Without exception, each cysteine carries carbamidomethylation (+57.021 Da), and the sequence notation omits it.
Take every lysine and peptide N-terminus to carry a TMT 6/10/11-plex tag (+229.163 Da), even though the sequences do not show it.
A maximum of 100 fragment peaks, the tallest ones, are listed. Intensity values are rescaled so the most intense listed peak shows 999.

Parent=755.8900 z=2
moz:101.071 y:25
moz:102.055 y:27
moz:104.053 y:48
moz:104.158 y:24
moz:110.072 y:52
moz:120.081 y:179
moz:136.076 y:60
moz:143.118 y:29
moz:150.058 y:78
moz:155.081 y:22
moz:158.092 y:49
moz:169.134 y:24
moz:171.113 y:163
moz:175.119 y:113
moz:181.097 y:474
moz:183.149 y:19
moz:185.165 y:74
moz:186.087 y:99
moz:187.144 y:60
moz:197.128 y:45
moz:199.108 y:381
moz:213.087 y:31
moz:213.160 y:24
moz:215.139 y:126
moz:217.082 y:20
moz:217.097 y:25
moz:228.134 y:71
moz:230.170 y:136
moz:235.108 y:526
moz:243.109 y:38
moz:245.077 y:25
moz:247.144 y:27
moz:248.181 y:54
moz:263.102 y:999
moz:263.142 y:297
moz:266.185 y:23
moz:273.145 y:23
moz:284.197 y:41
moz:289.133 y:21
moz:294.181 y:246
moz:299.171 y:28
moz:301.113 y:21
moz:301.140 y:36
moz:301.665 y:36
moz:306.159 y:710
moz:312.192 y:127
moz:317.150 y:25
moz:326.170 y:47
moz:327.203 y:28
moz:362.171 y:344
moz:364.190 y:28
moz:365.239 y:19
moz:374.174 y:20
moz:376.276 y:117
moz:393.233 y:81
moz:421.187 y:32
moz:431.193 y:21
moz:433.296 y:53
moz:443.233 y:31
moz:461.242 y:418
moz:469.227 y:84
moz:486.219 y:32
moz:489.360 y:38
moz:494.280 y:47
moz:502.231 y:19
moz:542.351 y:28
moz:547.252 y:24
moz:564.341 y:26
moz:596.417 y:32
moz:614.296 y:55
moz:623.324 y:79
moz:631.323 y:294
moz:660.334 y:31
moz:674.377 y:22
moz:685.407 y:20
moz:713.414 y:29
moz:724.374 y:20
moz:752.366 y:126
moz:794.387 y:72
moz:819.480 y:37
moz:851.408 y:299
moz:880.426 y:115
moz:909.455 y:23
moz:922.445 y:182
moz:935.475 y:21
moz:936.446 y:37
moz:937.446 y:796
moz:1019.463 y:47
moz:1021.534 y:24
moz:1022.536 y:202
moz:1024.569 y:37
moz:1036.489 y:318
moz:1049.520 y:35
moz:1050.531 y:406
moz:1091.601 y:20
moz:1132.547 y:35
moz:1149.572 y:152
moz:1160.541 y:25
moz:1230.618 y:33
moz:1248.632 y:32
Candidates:
1. YTEEQGIPTIM [confident]
Modified residues: only the fixed ones; Share of listed intensity explained: 32%; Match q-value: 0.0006; Measured neutral mass: 1509.765 Da; Specificity: one end was not made by the enzyme; Residues the ladder does not order: none
Labelled peaks:
101.071 Imm-Q
102.055 Imm-E
104.053 Imm-M
136.076 Imm-Y
150.058 y1
230.170 tag ion
263.142 y2
294.181 int(IPT-H2O)
299.171 int(QGI)
312.192 int(IPT)
364.190 y3
365.239 a1
393.233 b1
443.233 y4-H2O
461.242 y4
494.280 b2
623.324 b3
724.374 a4
752.366 b4
880.426 b5
909.455 a6
937.446 b6
1022.536 a7
1050.531 b7
1230.618 b9-H2O
1248.632 b9

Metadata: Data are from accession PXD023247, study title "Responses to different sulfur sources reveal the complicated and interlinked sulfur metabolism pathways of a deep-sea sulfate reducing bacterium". Taxonomy: Oceanidesulfovibrio marinus. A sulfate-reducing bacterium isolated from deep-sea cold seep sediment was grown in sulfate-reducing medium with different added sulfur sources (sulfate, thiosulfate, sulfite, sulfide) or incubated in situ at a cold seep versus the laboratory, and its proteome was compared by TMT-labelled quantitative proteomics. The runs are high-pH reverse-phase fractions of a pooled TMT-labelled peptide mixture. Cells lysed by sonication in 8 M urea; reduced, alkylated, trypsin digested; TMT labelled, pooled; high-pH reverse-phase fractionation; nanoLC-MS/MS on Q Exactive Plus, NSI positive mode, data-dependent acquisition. Conditions of this sample: run type: fraction series; strain: CS1; material: cells. Proteins were subjected to digestion with trypsin. Mass spectrometer: Q Exactive Plus. Fragmentation method: HCD.